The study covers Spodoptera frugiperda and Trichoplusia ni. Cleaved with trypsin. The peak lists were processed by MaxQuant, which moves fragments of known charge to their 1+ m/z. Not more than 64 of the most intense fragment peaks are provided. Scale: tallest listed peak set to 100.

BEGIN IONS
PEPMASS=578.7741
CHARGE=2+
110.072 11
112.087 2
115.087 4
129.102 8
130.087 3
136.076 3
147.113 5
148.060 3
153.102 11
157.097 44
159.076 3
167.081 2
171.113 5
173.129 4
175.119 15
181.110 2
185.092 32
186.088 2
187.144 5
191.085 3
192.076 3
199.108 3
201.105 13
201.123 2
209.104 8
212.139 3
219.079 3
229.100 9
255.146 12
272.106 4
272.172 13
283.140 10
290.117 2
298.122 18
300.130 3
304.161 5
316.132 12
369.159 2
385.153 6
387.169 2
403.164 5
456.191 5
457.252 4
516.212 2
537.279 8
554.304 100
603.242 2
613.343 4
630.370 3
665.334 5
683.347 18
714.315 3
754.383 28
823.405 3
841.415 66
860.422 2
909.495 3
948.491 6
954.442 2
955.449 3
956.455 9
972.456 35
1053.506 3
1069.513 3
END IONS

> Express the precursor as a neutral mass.
The calculation (m/z − 1.00728) × 2 returns 1155.534 Da.

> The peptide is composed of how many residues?
A total of 11 residues.

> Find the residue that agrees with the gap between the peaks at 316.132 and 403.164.
Peak-to-peak difference 87.032; matches serine (S), residue mass 87.032.

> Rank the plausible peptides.
SPMSAEPGQPR
Chance of being right: 0.99
Alternative assignments: none

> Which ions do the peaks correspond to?
- immonium R-NH3, 112.087
- a2, 157.097
- int. SA, 159.076
- b2-H2O, 167.081
- y1, 175.119
- b2, 185.092
- int. GQ, 186.088
- int. MS-CO, 191.085
- int. PM-CO, 201.105
- int. MS, 219.079
- int. PM, 229.100
- y2-NH3, 255.146
- int. MSA-H2O, 272.106
- y2, 272.172
- int. PGQ, 283.140
- int. MSA, 290.117
- b3-H2O, 298.122
- b3, 316.132
- b4-H2O, 385.153
- int. PMSA, 387.169
- b4, 403.164
- b5-H2O, 456.191
- y4, 457.252
- int. PMSAE, 516.212
- y5-NH3, 537.279
- y5, 554.304
- b6, 603.242
- y6-H2O, 665.334
- y6, 683.347
- y7, 754.383
- y8-H2O, 823.405
- y8, 841.415
- y9-H2O, 954.442
- y9, 972.456
- y10, 1069.513

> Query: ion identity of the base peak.
m/z 554.304 is identified as y5, representing the last 5 residues (PGQPR), charge 1+.

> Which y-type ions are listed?
y1, y2, y4, y5, y6, y7, y8, y9 and y10.